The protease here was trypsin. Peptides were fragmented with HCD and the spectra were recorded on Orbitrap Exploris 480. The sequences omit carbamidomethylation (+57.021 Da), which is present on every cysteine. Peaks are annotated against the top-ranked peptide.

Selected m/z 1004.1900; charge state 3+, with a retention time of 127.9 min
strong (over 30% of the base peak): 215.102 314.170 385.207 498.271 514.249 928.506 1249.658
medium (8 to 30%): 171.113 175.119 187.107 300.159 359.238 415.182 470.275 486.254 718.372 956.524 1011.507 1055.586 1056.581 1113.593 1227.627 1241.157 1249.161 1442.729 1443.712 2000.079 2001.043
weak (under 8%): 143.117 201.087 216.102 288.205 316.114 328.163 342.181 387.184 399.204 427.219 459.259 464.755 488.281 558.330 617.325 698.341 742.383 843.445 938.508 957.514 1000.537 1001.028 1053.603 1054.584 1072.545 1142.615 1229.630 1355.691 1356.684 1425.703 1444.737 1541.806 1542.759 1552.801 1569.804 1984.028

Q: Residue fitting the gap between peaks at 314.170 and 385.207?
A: Here the gap is 71.037, a match for alanine (A) with its residue mass of 71.037.

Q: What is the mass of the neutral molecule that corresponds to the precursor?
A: Subtract 1.00728 from the m/z and multiply the result by 3: 3009.548 Da.

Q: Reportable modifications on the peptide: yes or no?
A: None to report.

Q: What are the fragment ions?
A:
143.117 internal-VA-CO
171.113 internal-VA
175.119 y1
187.107 a2
201.087 internal-AE
215.102 b2
288.205 y2
300.159 y5-H2O²⁺
314.170 b3
342.181 internal-PPF
359.238 y3
385.207 b4
399.204 internal-PPFG
459.259 internal-PFTL
464.755 y8²⁺
470.275 y4-H2O
486.254 a5
488.281 y4
498.271 internal-PPFGV
514.249 b5
558.330 internal-PFTLV
617.325 y5
718.372 y6
928.506 y8
1000.537 y18²⁺
1011.507 b10
1056.581 y9
1113.593 y10
1227.627 y11
1249.161 y23²⁺
1249.658 y23²⁺ iso1
1355.691 y12
1356.684 b13
1425.703 y13-NH3
1442.729 y13
1541.806 y14
2000.079 y18

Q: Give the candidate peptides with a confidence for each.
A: DVVAEPPFGVPFTLVSQNGQPITEEALR
Conf.: 99%
Lower-ranked matches: n/a

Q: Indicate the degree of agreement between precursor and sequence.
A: The mass error is +1.1 ppm, as the calculated m/z is 1004.1889.

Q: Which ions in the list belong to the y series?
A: y1, y2, y3, y4, y5, y6, y8, y9, y10, y11, y12, y13, y14, y18 and y23.

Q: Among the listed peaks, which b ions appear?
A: b2, b3, b4, b5, b10 and b13.